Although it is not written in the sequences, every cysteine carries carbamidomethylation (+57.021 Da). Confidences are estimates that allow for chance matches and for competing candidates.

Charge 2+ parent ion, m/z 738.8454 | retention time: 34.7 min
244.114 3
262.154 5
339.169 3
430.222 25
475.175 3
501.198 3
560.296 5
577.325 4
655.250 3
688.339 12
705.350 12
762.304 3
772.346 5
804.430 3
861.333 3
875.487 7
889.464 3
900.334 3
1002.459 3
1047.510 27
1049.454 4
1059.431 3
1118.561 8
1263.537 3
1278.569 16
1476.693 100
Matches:
* TPCAGDAVQFPADK: 90%
Precursor error: +3.2 ppm
Matched intensity: 39%
Bond coverage: 6 of 13
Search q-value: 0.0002
Source protein: Protein amnionless (Amn, Q99JB7)
Precursor neutral mass: 1475.676 Da
Residues whose order the peaks leave open: T1-P2, G5-A7, Q9-F10, P11-K14
Fragment assignments:
  430.222 y4
  655.250 b7-H2O
  688.339 y6-NH3
  705.350 y6
  804.430 y7
  1047.510 y10
  1118.561 y11
  1278.569 y12

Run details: organism=Mus musculus. Proteins were digested with trypsin. Mass spectrometer used: TripleTOF 5600.